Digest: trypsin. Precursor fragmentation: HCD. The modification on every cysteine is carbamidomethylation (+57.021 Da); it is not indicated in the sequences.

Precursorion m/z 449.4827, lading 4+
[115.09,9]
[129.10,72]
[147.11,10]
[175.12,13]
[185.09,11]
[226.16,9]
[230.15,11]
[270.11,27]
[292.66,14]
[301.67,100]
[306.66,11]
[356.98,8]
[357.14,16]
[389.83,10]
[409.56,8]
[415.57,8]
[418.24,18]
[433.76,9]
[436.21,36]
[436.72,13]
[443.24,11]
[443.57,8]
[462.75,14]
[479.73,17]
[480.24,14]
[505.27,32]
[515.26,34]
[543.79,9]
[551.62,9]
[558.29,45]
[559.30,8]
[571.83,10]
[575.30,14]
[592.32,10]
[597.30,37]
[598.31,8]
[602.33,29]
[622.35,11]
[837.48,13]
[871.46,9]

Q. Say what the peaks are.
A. y1+ = 175.12 | y3+ = 418.24 | y4+ = 505.27 | y5+ = 602.33 | y5++ = 301.67 | y8++ = 436.21 | y9++ = 479.73 | y10++ = 543.79 | y11++ = 592.32 | y15+++ = 551.62 | y16+++ = 575.30 | b5+ = 515.26 | b6++ = 306.66 | b9++ = 462.75 | b12++ = 597.30 | y5-H2O++ = 292.66 | a2+ = 115.09 | internal-SP = 185.09 | internal-PK = 226.16 | internal-PGD = 270.11 | internal-SPGD = 357.14

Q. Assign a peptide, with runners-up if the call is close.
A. AAN[Deamidated]RTPPKSPGDPSKDR
Probability: 0.99

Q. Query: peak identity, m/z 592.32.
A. At m/z 592.32 the ion is y11++, which denotes the last 11 residues (PKSPGDPSKDR), charge 2+.

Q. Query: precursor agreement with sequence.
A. The error is -0.2 ppm relative to the theoretical m/z of 449.4828.